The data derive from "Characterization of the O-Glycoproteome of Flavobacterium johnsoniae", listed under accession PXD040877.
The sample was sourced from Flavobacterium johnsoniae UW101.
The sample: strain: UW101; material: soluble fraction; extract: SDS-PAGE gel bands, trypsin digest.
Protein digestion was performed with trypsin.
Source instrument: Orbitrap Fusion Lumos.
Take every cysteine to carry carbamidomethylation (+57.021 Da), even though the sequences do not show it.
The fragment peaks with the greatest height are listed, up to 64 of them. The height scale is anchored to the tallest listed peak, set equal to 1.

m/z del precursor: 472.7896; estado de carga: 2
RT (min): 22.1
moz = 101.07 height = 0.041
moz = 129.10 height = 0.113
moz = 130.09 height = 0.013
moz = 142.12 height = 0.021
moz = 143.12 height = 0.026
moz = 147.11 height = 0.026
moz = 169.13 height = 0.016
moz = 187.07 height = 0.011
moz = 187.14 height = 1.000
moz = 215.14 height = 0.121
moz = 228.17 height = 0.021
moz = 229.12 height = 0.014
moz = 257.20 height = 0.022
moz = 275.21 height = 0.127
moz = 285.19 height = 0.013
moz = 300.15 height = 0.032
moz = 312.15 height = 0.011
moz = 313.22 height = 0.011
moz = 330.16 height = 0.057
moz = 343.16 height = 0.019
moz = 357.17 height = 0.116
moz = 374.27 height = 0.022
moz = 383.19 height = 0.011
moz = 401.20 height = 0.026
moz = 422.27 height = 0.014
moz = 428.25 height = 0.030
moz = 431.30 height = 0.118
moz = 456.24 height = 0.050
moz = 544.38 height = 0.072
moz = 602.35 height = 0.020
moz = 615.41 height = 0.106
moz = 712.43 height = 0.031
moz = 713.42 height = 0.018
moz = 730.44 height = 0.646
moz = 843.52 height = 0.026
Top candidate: TIDAIGVKK, near certain, 99%
Mods: none
Molecular formula: C42H77N11O13
Theoretical neutral mass: 943.5702 Da
Precursor error: -5.9 ppm
Explained intensity: 92%
Bond coverage: 8 of 8
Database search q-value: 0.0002
Source protein: Candidate alpha,alpha-trehalase Glycoside hydrolase family 37 (Fjoh_1262, A5FKH1)
Organism: Flavobacterium johnsoniae
Precursor neutral mass: 943.565 Da
Stretches of unproven order: none
Assigned peaks:
y1-H2O	129.10
y1-NH3	130.09
y1	147.11
DA internal	187.07
a2	187.14
b2	215.14
VK internal	228.17
ID internal	229.12
y2-H2O	257.20
y2	275.21
GVK internal	285.19
IDA internal	300.15
b3-H2O	312.15
b3	330.16
DAIG internal	357.17
y3	374.27
b4-H2O	383.19
b4	401.20
y8^2	422.27
y4	431.30
y5	544.38
y6	615.41
y7-H2O	712.43
y7	730.44
y8	843.52